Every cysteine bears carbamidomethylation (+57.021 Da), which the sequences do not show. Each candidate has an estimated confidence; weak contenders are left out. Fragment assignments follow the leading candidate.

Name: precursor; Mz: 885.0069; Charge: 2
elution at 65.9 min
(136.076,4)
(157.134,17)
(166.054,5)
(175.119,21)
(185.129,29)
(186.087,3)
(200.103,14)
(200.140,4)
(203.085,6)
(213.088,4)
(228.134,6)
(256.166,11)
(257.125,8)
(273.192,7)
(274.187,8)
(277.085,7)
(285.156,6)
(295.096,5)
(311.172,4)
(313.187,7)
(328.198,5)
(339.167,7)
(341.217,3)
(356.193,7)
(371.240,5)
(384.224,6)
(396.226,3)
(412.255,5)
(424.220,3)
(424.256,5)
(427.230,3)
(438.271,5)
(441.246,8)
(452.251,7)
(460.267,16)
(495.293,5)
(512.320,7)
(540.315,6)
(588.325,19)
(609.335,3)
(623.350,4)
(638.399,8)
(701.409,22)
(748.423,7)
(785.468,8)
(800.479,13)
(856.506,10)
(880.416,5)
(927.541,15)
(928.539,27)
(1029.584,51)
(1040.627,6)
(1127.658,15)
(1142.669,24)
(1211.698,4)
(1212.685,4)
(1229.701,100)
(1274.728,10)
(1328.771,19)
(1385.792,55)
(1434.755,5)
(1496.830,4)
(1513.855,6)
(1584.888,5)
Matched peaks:
y1 +R: 175.119
y2 +V: 274.187
y3 +W: 460.267
y4 +Q: 588.325
y5 +L: 701.409
y6 +V: 800.479
y7 +Q: 928.539
y8 +T: 1029.584
y9 +L: 1142.669
y10 +S: 1229.701
y11 +V: 1328.771
y12 +G: 1385.792
y13 +Q: 1513.855
y14 +A: 1584.888
b2 +AL: 185.129
b3 +A: 256.166
b4 +Q: 384.224
b5 +G: 441.246
b6 +V: 540.315
y10-H2O: 1211.698
y10-NH3: 1212.685
y13-NH3: 1496.830
y13-H2O 2+: 748.423
b5-NH3: 424.220
b7-H2O: 609.335
a2: 157.134
a6: 512.320
internal QG: 186.087
internal AQ: 200.103
internal QV-CO: 200.140
internal QV: 228.134
internal AQG: 257.125
internal QGV: 285.156
internal LAQ: 313.187
internal QVL: 341.217
internal AQGV: 356.193
Candidate sequences:
1) ALAQGVSLTQVLQWVR	firm
Modified residues: none
Molecular formula: C80H133N23O22
Explained intensity: 76%
Source protein: Tryptophan synthase alpha chain (trpA, Q0K8H7)
Position in protein: 71-86
Protein's organism: Cupriavidus necator
Observed mass: 1767.999 Da
Order not fixed by the main ion series: A1-L2

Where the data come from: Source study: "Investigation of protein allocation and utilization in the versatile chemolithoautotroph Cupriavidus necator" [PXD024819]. In terms of species, the sample is from Cupriavidus necator H16. Protease for the digest: trypsin. These are HCD spectra acquired on Q Exactive HF.